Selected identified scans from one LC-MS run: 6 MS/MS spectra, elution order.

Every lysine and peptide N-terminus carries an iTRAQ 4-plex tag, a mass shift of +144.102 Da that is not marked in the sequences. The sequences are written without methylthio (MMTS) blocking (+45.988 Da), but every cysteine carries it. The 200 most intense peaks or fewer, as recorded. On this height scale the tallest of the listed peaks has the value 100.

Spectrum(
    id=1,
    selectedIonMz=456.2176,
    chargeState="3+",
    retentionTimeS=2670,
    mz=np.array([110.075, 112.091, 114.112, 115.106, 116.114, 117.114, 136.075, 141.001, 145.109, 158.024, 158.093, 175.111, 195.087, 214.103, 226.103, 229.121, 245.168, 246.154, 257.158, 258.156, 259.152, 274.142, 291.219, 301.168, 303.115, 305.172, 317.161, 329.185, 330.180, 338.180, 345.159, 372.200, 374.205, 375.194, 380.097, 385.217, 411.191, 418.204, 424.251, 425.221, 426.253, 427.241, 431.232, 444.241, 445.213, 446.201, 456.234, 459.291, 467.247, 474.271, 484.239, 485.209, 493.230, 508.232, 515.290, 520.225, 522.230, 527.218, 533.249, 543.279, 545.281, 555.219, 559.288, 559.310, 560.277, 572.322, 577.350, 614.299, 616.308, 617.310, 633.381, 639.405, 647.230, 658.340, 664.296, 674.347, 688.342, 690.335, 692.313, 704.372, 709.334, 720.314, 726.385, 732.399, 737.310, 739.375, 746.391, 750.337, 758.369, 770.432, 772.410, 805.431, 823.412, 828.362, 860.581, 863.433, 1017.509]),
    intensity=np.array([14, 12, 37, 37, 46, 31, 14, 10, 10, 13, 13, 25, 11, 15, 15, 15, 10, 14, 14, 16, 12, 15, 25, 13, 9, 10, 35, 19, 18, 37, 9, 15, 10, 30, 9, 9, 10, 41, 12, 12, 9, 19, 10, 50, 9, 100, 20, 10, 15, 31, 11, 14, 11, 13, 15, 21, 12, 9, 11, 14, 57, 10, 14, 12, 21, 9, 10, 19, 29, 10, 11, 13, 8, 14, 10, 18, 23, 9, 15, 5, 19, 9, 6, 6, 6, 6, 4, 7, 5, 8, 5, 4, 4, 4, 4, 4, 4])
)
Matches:
#1 GDEVLNQEYR [fairly confident, 90%]
Matched peaks:
- y2, 338.180
- y5, 709.334
- b2, 317.161
- b3, 446.201
- b4, 545.281
- b5, 658.340
- b6, 772.410
- y1-NH3, 158.093
- y5-NH3, 692.313
- a3, 418.204
- prec³⁺, 456.234
- immonium Y, 136.075
- cleaved tag, 145.109
- reporter, 114.112
- reporter, 115.106
- reporter, 116.114
- reporter, 117.114

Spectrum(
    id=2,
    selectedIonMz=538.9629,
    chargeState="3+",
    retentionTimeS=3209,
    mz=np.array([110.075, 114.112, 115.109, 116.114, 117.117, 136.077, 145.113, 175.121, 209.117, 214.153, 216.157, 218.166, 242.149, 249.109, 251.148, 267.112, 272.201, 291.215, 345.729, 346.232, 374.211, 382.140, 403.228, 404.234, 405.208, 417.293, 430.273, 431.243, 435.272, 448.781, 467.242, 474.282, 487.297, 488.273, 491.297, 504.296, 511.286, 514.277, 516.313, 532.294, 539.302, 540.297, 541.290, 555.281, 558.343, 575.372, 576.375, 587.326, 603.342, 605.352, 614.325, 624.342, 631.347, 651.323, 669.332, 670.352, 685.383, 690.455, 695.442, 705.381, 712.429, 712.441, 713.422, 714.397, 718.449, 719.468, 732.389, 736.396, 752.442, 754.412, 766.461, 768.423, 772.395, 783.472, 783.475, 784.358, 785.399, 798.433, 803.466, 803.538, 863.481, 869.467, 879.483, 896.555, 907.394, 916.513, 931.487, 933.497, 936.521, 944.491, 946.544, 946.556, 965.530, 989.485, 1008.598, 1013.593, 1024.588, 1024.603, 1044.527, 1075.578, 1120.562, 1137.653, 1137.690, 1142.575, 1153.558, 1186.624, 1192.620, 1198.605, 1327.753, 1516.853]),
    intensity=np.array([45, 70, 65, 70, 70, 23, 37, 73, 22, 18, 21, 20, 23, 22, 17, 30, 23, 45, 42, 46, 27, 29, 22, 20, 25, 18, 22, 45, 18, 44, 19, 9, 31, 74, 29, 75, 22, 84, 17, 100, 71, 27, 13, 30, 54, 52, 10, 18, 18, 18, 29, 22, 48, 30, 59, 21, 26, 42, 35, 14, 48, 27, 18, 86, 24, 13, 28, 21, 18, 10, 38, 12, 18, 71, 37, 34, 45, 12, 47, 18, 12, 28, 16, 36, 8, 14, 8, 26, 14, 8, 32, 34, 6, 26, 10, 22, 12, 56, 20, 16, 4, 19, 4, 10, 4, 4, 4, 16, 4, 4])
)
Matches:
#1 KGPFIDEHLDR [fairly confident, 90%]
Matched peaks:
- y1, 175.121
- y3, 403.228
- y5, 669.332
- y6, 784.358
- y8, 1044.527
- y10, 1198.605
- b4, 718.449
- b6, 946.556
- y5-H2O, 651.323
- a4, 690.455
- reporter, 114.112
- reporter, 115.109
- reporter, 116.114
- reporter, 117.117

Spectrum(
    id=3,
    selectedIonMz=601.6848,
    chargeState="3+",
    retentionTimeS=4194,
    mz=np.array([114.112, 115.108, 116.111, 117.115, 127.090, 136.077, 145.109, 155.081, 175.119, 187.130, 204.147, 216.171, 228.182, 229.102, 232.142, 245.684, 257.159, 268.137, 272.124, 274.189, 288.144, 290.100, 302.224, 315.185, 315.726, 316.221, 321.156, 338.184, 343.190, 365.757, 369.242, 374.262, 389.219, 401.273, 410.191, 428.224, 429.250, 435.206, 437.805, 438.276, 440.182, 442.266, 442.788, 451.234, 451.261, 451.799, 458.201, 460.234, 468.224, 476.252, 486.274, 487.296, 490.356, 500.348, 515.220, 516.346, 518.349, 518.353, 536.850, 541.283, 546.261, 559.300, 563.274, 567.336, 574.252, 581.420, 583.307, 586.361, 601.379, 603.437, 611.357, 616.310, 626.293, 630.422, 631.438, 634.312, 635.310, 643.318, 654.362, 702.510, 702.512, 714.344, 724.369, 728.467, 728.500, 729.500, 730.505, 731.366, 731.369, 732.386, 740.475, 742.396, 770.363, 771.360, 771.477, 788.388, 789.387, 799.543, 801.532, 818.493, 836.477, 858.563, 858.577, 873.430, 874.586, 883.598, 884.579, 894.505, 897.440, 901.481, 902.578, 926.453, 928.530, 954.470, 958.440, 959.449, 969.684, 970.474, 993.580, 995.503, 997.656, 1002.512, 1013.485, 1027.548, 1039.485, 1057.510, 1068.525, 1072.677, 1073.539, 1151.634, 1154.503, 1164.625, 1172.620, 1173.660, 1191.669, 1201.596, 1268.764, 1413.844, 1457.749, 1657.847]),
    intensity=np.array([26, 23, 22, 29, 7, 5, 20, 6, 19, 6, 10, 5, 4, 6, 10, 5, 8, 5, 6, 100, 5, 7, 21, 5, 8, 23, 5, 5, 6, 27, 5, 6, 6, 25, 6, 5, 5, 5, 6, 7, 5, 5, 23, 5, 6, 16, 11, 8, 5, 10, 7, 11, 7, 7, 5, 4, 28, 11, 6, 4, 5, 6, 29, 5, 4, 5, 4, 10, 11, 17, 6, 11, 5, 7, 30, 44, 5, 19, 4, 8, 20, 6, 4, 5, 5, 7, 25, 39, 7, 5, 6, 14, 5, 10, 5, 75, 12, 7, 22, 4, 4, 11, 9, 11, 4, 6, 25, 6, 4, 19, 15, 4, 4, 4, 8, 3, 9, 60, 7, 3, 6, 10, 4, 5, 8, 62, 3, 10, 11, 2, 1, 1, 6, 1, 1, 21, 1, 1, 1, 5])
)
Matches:
#1 TKIVATLGPASSDVR [confident, 99%]
Matched peaks:
- y1, 175.119
- y2, 274.189
- y3, 389.219
- y4, 476.252
- y5, 563.274
- y6, 634.312
- y7, 731.369
- y8, 788.388
- y9, 901.481
- y9²⁺, 451.234
- y10, 1002.512
- y11, 1073.539
- y12, 1172.620
- b2, 518.353
- b3, 631.438
- b3²⁺, 316.221
- b4, 730.505
- b4²⁺, 365.757
- b5, 801.532
- b5²⁺, 401.273
- b6, 902.578
- b6²⁺, 451.799
- b8, 1072.677
- b8²⁺, 536.850
- y2-NH3, 257.159
- y5-NH3, 546.261
- y6-H2O, 616.310
- y7-NH3, 714.344
- y8-H2O, 770.363
- y8-NH3, 771.360
- b2-H2O, 500.348
- b6-H2O, 884.579
- b6-H2O²⁺, 442.788
- b7-H2O, 997.656
- a2, 490.356
- a3, 603.437
- a4, 702.510
- internal GP, 155.081
- cleaved tag, 145.109
- reporter, 114.112
- reporter, 115.108
- reporter, 116.111
- reporter, 117.115
- y6 13C, 635.310
- y8 13C, 789.387

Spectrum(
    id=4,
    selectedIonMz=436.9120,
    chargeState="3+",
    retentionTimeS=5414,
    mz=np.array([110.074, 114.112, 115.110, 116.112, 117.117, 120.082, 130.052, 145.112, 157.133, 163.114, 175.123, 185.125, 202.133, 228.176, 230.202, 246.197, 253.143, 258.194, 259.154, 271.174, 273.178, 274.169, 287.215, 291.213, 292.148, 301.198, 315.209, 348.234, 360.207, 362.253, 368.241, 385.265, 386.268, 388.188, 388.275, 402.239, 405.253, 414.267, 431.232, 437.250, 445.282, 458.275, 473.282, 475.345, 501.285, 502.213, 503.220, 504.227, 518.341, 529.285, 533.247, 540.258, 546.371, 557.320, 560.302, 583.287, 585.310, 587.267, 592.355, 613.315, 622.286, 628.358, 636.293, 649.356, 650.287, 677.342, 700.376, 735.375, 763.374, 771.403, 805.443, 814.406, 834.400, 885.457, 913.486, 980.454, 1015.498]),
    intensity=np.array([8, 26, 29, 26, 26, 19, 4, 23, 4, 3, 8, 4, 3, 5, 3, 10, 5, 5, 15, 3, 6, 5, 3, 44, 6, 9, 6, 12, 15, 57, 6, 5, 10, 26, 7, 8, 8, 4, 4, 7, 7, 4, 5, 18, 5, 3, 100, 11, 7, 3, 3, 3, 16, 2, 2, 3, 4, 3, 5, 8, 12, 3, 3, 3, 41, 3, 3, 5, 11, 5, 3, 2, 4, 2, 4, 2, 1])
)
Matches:
#1 NEDFLALAK [confident, 99%]
Matched peaks:
- y1, 291.213
- y2, 362.253
- y3, 475.345
- y4, 546.371
- b1, 259.154
- b2, 388.188
- b3, 503.220
- b4, 650.287
- b5, 763.374
- b6, 834.400
- a2, 360.207
- a5, 735.375
- prec-NH3³⁺, 431.232
- internal FLAL, 445.282
- immonium F, 120.082
- reporter, 114.112
- reporter, 115.110
- reporter, 116.112
- reporter, 117.117
- b3 13C, 504.227

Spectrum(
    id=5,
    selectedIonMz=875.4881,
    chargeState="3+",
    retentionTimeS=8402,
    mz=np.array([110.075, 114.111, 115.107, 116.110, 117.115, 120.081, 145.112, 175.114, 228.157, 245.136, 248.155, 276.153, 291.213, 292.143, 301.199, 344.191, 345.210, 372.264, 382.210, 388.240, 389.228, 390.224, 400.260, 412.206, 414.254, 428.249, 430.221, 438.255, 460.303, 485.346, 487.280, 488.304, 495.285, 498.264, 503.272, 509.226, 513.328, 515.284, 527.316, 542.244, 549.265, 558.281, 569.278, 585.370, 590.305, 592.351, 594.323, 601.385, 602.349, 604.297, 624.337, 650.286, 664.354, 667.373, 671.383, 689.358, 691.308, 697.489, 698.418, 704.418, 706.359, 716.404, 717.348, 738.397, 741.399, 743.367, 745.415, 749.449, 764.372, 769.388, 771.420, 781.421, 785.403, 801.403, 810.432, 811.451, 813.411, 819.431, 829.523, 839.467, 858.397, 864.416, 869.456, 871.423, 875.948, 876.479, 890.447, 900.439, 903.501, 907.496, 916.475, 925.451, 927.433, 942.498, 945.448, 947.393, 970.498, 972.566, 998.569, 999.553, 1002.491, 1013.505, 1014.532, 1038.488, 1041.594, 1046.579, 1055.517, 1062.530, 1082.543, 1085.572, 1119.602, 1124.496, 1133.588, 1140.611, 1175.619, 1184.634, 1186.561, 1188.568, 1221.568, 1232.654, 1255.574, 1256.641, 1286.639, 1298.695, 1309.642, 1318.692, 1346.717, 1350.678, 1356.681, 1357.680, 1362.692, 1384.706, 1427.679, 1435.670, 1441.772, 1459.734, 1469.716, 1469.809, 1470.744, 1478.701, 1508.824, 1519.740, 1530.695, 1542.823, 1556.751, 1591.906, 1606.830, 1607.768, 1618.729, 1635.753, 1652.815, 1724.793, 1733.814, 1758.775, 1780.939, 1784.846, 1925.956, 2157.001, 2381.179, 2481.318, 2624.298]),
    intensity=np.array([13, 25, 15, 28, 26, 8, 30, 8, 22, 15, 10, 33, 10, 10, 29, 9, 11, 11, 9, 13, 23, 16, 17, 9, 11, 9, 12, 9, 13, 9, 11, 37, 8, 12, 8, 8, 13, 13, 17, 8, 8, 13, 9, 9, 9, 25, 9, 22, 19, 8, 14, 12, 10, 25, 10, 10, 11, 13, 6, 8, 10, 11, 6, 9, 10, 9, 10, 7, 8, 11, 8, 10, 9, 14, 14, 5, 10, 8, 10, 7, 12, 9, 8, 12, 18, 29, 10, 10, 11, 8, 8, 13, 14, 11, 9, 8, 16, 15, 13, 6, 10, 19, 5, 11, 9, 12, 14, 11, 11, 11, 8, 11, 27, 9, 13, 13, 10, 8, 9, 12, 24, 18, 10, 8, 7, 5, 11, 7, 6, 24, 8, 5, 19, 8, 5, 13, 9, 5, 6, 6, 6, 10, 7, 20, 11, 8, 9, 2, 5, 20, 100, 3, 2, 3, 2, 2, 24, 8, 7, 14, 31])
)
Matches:
#1 MIVIVKPQATAEQMEHLLER [fairly confident, 90%]
Matched peaks:
- y8, 1055.517
- y11, 1356.681
- y12, 1427.679
- y14, 1652.815
- b1, 276.153
- b2, 389.228
- b3, 488.304
- b4, 601.385
- y8-NH3, 1038.488
- y13-H2O²⁺, 769.388
- y14-NH3, 1635.753
- a1, 248.155
- a3, 460.303
- reporter, 114.111
- reporter, 115.107
- reporter, 116.110
- reporter, 117.115

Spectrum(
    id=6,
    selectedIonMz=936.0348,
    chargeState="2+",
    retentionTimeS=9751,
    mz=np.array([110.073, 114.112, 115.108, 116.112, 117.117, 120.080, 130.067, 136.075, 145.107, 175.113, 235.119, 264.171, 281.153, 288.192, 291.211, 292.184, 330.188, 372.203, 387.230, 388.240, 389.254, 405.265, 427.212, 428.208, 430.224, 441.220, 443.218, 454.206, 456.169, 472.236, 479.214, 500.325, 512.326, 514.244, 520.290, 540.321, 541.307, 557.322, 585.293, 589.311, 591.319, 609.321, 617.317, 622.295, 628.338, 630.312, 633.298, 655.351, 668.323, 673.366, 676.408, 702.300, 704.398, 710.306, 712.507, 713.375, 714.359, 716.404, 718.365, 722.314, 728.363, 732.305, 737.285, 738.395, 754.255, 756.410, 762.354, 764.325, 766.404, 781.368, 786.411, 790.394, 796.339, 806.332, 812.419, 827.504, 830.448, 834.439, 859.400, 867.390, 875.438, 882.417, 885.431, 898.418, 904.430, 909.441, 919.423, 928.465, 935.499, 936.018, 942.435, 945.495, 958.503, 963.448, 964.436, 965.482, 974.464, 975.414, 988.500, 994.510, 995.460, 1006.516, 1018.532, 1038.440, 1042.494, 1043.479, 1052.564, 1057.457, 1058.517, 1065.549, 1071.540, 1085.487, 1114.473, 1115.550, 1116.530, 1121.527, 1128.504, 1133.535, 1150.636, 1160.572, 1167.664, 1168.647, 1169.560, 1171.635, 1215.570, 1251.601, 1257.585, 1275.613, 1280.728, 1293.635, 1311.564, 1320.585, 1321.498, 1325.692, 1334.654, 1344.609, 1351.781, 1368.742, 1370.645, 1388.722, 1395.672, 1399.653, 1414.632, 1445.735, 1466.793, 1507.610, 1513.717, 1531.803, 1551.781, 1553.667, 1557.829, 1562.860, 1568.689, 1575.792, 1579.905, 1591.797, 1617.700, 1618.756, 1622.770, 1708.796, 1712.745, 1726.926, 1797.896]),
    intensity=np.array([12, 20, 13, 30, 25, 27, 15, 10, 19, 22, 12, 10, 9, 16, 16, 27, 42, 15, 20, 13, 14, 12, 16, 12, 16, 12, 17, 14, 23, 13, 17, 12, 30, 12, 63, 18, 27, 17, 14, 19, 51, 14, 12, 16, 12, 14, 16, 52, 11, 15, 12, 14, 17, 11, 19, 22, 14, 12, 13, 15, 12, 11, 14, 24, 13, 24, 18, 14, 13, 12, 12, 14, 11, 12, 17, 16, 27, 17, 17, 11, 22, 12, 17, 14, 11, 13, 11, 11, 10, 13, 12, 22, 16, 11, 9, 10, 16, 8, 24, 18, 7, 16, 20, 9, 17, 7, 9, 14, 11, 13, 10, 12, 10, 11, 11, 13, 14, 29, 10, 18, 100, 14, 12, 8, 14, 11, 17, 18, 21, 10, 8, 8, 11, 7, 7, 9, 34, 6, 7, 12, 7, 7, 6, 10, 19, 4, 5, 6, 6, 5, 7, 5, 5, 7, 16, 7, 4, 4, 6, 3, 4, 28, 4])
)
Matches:
#1 FIDALPQDDLVLVIR [fairly confident, 90%]
Matched peaks:
- y6, 712.507
- y10, 1167.664
- y12, 1351.781
- y12²⁺, 676.408
- y13, 1466.793
- y14, 1579.905
- b1, 292.184
- b2, 405.265
- b3, 520.290
- b4, 591.319
- b5, 704.398
- y10-NH3, 1150.636
- y14-NH3, 1562.860
- internal PQDD, 456.169
- internal PQDDLV, 668.323
- immonium F, 120.080
- cleaved tag, 145.107
- reporter, 114.112
- reporter, 115.108
- reporter, 116.112
- reporter, 117.117

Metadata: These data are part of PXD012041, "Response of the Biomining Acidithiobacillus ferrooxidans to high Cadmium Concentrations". Source organism: Acidithiobacillus ferrooxidans ATCC 53993. Experimental condition: strain: ATCC 53993; material: cells; itraq mix: control (114), adapted to 100 mM CdSO4 (115), 60 min shock in 75 mM CdSO4 (116). The digestion used trypsin. The spectra were recorded on TripleTOF 5600.